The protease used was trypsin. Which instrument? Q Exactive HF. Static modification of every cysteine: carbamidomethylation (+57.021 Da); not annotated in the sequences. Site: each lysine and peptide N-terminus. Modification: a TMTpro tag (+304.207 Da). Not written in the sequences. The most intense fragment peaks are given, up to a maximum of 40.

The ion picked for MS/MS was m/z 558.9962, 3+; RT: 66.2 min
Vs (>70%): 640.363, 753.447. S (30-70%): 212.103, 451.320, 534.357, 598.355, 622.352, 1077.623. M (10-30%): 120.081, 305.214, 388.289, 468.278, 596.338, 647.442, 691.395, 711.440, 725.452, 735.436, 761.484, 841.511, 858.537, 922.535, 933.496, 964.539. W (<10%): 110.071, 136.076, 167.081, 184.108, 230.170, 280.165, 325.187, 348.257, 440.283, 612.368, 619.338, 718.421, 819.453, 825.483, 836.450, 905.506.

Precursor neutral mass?
Mass (neutral) 1673.967 Da, computed as (m/z − 1.00728) × 3.

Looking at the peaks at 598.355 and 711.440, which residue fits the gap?
The gap amounts to 113.085; the matching residue is leucine or isoleucine (L/I) at residue mass 113.084.

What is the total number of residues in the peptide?
9 amino acid residues.

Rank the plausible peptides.
YATLPNIM(+15.99)K
Chance of being right: 99%
Alternatives: none

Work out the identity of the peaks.
451.320 = y1, 598.355 = y2, 711.440 = y3, 825.483 = y4, 922.535 = y5, 468.278 = b1, 640.363 = b3, 753.447 = b4, 964.539 = b6, 1077.623 = b7, 534.357 = y2-CH4SO, 647.442 = y3-CH4SO, 761.484 = y4-CH4SO, 858.537 = y5-CH4SO, 905.506 = y5-NH3, 622.352 = b3-H2O, 735.436 = b4-H2O, 440.283 = a1, 612.368 = a3, 725.452 = a4, 184.108 = internal PN-CO, 212.103 = internal PN, 325.187 = internal LPN, 136.076 = imm Y, 305.214 = whole tag